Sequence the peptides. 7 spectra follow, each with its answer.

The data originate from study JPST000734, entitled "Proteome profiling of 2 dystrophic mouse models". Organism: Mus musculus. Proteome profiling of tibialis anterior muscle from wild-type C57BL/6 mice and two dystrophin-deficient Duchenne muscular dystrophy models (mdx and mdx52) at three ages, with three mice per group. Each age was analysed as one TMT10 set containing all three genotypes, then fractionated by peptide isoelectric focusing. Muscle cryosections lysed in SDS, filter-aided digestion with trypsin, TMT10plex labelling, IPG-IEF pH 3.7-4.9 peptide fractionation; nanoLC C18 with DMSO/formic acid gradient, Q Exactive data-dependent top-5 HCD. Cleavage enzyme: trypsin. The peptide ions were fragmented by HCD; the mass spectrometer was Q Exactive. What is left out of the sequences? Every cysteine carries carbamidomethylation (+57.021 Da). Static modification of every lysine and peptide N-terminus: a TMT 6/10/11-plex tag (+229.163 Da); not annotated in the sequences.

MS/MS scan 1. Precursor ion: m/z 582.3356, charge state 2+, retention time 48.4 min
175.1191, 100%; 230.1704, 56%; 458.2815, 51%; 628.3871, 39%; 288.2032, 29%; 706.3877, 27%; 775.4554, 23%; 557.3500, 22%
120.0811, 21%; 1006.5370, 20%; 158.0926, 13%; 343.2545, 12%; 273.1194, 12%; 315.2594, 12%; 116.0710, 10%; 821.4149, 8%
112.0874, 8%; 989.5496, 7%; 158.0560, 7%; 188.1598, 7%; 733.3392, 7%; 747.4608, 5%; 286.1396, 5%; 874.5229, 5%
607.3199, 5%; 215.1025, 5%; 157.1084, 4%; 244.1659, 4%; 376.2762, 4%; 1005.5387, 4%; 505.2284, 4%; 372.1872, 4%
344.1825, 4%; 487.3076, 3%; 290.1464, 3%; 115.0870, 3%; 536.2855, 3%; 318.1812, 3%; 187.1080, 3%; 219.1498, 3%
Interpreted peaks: 175.1191 (y1) | 290.1464 (y2) | 536.2855 (y4) | 607.3199 (y5) | 706.3877 (y6) | 821.4149 (y7) | 343.2545 (b1) | 458.2815 (b2) | 557.3500 (b3) | 628.3871 (b4) | 775.4554 (b5) | 874.5229 (b6) | 989.5496 (b7) | 157.1084 (y1-H2O) | 158.0926 (y1-NH3) | 273.1194 (y2-NH3) | 372.1872 (y3-NH3) | 315.2594 (a1) | 747.4608 (a5) | 187.1080 (int(DV-CO)) | 215.1025 (int(DV)) | 286.1396 (int(DVA)) | 318.1812 (int(VAF)) | 112.0874 (immonium R-NH3) | 120.0811 (immonium F) | 230.1704 (intact tag)
Candidate sequences:
1) IDVAFVDR, probability 99%
Formula: C50[13C]4H87N12[15N]O15
Calculated mass: 1162.6549 Da
Taxon: Mus musculus

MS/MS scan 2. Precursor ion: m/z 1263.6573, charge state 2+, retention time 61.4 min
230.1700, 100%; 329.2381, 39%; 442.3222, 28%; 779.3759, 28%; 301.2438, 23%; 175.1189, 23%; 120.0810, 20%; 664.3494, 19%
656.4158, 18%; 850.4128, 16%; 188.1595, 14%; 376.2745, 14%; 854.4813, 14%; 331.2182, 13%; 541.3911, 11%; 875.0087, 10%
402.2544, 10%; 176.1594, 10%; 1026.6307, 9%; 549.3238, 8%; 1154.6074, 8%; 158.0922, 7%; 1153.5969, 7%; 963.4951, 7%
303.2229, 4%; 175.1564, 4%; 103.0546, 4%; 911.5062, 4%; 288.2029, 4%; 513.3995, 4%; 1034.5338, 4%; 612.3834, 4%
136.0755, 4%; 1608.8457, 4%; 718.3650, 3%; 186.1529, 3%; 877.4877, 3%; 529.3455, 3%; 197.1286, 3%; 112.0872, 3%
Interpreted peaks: 175.1189 (y1) | 877.4877 (y8) | 1153.5969 (y10) | 1608.8457 (y15) | 329.2381 (b1) | 442.3222 (b2) | 541.3911 (b3) | 656.4158 (b4) | 158.0922 (y1-NH3) | 718.3650 (y13-NH3^2) | 854.4813 (b6-CH4SO) | 911.5062 (b7-CH4SO) | 301.2438 (a1) | 513.3995 (a3) | 112.0872 (immonium R-NH3) | 120.0810 (immonium F) | 230.1700 (intact tag) | 1154.6074 (y10 M+1)
Candidate sequences:
1) VLVDM(+15.99)DGVLADFESGLLQGFR, probability 90%
Formula: C110[13C]4H181N26[15N]O35S
Calculated mass: 2525.3039 Da
Taxon: Mus musculus

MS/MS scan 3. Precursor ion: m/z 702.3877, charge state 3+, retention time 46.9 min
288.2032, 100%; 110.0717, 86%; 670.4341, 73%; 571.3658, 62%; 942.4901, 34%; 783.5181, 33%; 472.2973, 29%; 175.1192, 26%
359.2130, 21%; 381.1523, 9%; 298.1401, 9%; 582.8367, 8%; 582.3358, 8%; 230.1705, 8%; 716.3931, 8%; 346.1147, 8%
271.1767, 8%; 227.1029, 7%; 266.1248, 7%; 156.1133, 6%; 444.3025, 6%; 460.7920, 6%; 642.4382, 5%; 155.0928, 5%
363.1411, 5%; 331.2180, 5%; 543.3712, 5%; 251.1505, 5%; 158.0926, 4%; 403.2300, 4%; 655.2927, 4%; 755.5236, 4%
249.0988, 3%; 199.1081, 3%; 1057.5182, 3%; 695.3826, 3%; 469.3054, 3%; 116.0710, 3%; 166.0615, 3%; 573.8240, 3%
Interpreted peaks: 175.1192 (y1) | 288.2032 (y2) | 403.2300 (y3) | 716.3931 (y6) | 942.4901 (y8) | 1057.5182 (y9) | 359.2130 (b1) | 472.2973 (b2) | 571.3658 (b3) | 670.4341 (b4) | 783.5181 (b5) | 460.7920 (b6^2) | 582.3358 (b8^2) | 695.3826 (b10^2) | 158.0926 (y1-NH3) | 271.1767 (y2-NH3) | 573.8240 (b8-NH3^2) | 331.2180 (a1) | 444.3025 (a2) | 543.3712 (a3) | 642.4382 (a4) | 755.5236 (a5) | 199.1081 (int(PE-CO)) | 227.1029 (int(PE)) | 251.1505 (int(IH)) | 266.1248 (int(HQ)) | 298.1401 (int(PEA)) | 381.1523 (int(HQD)) | 655.2927 (int(PEALED)) | 110.0717 (immonium H) | 230.1705 (intact tag) | 582.8367 (b8^2 M+1)
Candidate sequences:
1) EIVVIHQDPEALEDIR, probability 99%
Formula: C90[13C]4H154N23[15N]O30
Calculated mass: 2104.1367 Da
Taxon: Mus musculus

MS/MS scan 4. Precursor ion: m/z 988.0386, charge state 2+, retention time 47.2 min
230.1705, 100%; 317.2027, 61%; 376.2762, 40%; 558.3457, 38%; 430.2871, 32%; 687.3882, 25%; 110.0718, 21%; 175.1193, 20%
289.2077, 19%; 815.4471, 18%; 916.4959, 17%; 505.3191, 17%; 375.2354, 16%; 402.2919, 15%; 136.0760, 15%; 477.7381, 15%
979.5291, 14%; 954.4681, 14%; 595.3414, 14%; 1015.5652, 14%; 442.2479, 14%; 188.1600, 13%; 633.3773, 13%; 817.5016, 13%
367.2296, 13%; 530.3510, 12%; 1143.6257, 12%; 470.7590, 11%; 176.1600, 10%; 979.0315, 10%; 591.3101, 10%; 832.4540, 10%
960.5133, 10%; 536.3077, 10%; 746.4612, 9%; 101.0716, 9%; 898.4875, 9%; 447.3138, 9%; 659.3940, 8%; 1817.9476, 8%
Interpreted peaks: 175.1193 (y1) | 375.2354 (y3) | 591.3101 (y5) | 832.4540 (y7) | 960.5133 (y8) | 317.2027 (b1) | 430.2871 (b2) | 558.3457 (b3) | 687.3882 (b4) | 815.4471 (b5) | 916.4959 (b6) | 1015.5652 (b7) | 1143.6257 (b8) | 898.4875 (b6-H2O) | 289.2077 (a1) | 402.2919 (a2) | 530.3510 (a3) | 659.3940 (a4) | 979.0315 (prec-H2O^2) | 979.5291 (prec-NH3^2) | 101.0716 (immonium Q) | 230.1705 (intact tag)
Candidate sequences:
1) SLQEQTVQLQSELSR, probability 99%
Formula: C80[13C]4H144N23[15N]O30
Calculated mass: 1974.0585 Da
Taxon: Mus musculus

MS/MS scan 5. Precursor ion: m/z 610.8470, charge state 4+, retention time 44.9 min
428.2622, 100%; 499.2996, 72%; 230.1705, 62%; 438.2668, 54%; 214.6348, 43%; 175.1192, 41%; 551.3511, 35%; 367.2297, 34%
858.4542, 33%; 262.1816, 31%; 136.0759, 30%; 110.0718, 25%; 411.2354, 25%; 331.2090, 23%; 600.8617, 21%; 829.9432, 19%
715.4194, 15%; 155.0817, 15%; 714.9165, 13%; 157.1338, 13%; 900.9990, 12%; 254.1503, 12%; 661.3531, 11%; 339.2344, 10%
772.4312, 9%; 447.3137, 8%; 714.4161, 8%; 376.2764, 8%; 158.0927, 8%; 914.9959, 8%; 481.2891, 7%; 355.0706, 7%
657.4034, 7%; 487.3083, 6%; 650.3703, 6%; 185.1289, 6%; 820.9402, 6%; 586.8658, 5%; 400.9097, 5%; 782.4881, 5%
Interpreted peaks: 175.1192 (y1) | 331.2090 (y3) | 428.2622 (y4) | 214.6348 (y4^2) | 499.2996 (y5) | 782.4881 (y8) | 367.2297 (b1) | 438.2668 (b2) | 551.3511 (b3) | 714.4161 (b4) | 600.8617 (b6^2) | 400.9097 (b6^3) | 657.4034 (b7^2) | 714.9165 (b8^2) | 772.4312 (b9^2) | 829.9432 (b10^2) | 858.4542 (b11^2) | 914.9959 (b12^2) | 158.0927 (y1-NH3) | 411.2354 (y4-NH3) | 820.9402 (b10-H2O^2) | 339.2344 (a1) | 155.0817 (int(PG)) | 157.1338 (int(AI-CO)) | 185.1289 (int(AI)) | 254.1503 (int(PGV)) | 487.3083 (int(EK)) | 650.3703 (int(YEK)) | 715.4194 (int(EKLD)) | 110.0718 (immonium H) | 136.0759 (immonium Y) | 230.1705 (intact tag)
Candidate sequences:
1) HAIYEKLDDDGLIAPGVR, probability 99%
Formula: C104[13C]8H180N26[15N]2O32
Calculated mass: 2439.3528 Da
Taxon: Mus musculus

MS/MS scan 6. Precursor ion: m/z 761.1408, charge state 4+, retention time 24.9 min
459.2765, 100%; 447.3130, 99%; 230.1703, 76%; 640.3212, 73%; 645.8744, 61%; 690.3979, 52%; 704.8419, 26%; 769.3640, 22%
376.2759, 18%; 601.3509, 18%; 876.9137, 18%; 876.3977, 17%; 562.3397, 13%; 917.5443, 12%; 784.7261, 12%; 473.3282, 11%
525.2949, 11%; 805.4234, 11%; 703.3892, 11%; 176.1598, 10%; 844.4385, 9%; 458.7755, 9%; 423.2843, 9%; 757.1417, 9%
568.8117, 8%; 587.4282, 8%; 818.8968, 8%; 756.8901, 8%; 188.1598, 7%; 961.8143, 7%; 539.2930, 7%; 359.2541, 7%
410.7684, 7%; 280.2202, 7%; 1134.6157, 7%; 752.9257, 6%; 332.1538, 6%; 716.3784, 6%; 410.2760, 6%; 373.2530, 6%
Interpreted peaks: 376.2759 (y1) | 447.3130 (y2) | 562.3397 (y3) | 690.3979 (y5) | 805.4234 (y6) | 645.8744 (y9^2) | 703.3892 (y10^2) | 752.9257 (y11^2) | 587.4282 (b1) | 373.2530 (b3^2) | 917.5443 (b5) | 459.2765 (b5^2) | 539.2930 (b6^2) | 640.3212 (b8^2) | 704.8419 (b9^2) | 769.3640 (b10^2) | 818.8968 (b11^2) | 784.7261 (b16^3) | 756.8901 (prec-NH3^4) | 601.3509 (int(DGKA)) | 230.1703 (intact tag) | 757.1417 (prec-NH3^4 M+1)
Candidate sequences:
1) KGTGDCSDEEVDGKADGADAK, probability 99%
Formula: C114[13C]16H213N29[15N]4O47S
Calculated mass: 3040.5430 Da
Taxon: Mus musculus

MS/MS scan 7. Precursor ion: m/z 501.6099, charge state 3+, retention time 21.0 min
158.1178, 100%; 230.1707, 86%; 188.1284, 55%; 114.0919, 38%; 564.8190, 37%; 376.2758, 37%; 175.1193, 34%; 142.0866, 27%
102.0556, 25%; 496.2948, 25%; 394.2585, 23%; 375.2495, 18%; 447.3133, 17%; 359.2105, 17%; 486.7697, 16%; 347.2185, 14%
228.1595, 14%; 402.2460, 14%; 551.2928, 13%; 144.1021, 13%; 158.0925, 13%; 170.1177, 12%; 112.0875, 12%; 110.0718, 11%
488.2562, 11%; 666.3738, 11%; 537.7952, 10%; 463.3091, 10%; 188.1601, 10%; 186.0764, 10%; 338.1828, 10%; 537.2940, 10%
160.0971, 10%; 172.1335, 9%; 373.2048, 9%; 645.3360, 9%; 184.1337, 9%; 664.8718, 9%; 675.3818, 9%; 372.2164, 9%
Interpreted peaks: 175.1193 (y1) | 402.2460 (y3) | 645.3360 (y5) | 373.2048 (b4^2) | 486.7697 (b6^2) | 551.2928 (b7^2) | 158.0925 (y1-NH3) | 102.0556 (immonium E) | 112.0875 (immonium R-NH3) | 230.1707 (intact tag)
Candidate sequences:
1) TREEINELNR, probability 90%
Formula: C59[13C]4H108N19[15N]O22
Calculated mass: 1501.8052 Da